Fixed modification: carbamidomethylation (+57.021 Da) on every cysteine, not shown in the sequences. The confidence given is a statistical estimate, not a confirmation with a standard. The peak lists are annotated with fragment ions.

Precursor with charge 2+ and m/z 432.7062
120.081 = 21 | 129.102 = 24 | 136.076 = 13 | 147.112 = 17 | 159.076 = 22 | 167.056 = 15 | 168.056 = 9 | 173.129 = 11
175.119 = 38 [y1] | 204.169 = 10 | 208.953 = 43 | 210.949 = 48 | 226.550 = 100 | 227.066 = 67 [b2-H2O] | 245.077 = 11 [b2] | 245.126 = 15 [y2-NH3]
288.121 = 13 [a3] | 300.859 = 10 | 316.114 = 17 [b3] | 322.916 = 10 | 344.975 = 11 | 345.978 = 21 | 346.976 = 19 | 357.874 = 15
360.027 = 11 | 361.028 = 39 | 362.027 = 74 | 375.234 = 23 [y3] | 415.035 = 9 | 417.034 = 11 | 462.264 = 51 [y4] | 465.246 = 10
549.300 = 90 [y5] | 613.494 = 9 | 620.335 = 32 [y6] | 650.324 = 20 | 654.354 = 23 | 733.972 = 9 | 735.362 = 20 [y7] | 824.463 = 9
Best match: (ac)-SDASSISR, 99%
Mods: acetylation on the N-terminus; Intensity explained: 37%; Bonds covered: 6 of 7; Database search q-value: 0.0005; Protein: T6SS Phospholipase effector Tle1-like catalytic domain-containing protein (FOMPIDRAFT_1022395, S8FQ71); Residues: 2-9; Measured neutral mass: 863.398 Da; Residues the ladder does not order: I6-S7

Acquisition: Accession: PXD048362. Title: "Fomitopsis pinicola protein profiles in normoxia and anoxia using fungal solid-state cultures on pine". The biological source of the sample is Fomitopsis pinicola. Cleavage enzyme: trypsin. Acquired on Orbitrap Exploris 480.